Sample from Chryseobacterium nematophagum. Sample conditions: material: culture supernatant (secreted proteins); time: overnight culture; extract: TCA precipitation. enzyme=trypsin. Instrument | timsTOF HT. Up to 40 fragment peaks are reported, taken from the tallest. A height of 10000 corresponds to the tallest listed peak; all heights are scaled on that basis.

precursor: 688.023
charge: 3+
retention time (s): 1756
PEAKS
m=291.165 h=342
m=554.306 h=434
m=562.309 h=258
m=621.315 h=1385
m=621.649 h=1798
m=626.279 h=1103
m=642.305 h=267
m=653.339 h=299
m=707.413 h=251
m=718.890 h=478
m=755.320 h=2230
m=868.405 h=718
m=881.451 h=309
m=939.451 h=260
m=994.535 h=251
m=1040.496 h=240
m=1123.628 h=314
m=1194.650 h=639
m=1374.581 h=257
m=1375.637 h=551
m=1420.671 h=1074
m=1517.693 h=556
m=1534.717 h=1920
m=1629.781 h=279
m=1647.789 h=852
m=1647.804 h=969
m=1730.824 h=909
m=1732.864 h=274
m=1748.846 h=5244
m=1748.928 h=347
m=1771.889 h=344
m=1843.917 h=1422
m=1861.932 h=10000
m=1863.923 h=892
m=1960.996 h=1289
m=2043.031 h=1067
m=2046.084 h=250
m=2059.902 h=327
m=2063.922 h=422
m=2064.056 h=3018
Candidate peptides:
1. TVITINHKDTAIEGYDGSK: 99%
Elemental formula: C89H144N24O32
Share of listed intensity explained: 77%
Bond coverage: 13 of 18
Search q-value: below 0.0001
Protein match: Histidine kinase (D1632_11635, A0A3M7L8E5)
Residues: 72-90
Taxon: Chryseobacterium nematophagum
Fragment ions:
291.165 → y3
562.309 → b10++
621.315 → y17+++
621.649 → y17+++ iso1
626.279 → y6
642.305 → y12++
718.890 → b13++
755.320 → y7
868.405 → y8
939.451 → y9
1040.496 → y10
1194.650 → b11
1420.671 → y13
1517.693 → y14-NH3
1534.717 → y14
1629.781 → y15-H2O
1647.804 → y15
1730.824 → y16-H2O
1748.846 → y16
1771.889 → b16
1843.917 → y17-H2O
1861.932 → y17
1960.996 → y18